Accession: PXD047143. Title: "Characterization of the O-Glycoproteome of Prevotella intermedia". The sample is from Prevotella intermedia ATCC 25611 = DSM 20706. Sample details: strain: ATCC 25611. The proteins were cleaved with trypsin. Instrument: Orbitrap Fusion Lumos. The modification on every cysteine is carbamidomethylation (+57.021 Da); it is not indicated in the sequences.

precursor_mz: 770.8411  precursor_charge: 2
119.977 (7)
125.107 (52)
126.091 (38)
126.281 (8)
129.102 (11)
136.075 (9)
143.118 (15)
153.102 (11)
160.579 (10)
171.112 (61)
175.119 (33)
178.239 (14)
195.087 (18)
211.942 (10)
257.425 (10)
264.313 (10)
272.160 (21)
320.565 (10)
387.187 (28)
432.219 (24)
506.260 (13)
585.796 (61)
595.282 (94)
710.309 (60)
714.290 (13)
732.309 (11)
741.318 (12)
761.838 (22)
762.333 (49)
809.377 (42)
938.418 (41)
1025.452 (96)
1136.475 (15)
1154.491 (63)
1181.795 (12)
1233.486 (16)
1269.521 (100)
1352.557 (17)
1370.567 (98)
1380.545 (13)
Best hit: (+42.01)-KTDESEVDYQER (0.85); or other (0.15)
Elemental formula: C63H97N17O28; Monoisotopic mass: 1539.6689 Da; Intensity explained: 73%; Measured neutral mass: 1539.668 Da; Stretches of unproven order: Q10-E11
Interpreted peaks:
119.977 (7) (n/a)
125.107 (52) (n/a)
126.091 (38) (n/a)
126.281 (8) (n/a)
129.102 (11) (n/a)
136.075 (9) (imm Y)
143.118 (15) (a1)
153.102 (11) (n/a)
160.579 (10) (n/a)
171.112 (61) (b1)
175.119 (33) (y1)
178.239 (14) (n/a)
195.087 (18) (n/a)
211.942 (10) (n/a)
257.425 (10) (n/a)
264.313 (10) (n/a)
272.160 (21) (b2)
320.565 (10) (n/a)
387.187 (28) (b3)
432.219 (24) (y3)
506.260 (13) (n/a)
585.796 (61) (n/a)
595.282 (94) (y4)
710.309 (60) (y5)
714.290 (13) (b6-H2O)
732.309 (11) (b6)
741.318 (12) (n/a)
761.838 (22) (precursor-H2O²⁺)
762.333 (49) (precursor-NH3²⁺)
809.377 (42) (y6)
938.418 (41) (y7)
1025.452 (96) (y8)
1136.475 (15) (y9-H2O)
1154.491 (63) (y9)
1181.795 (12) (n/a)
1233.486 (16) (n/a)
1269.521 (100) (y10)
1352.557 (17) (y11-H2O)
1370.567 (98) (y11)
1380.545 (13) (n/a)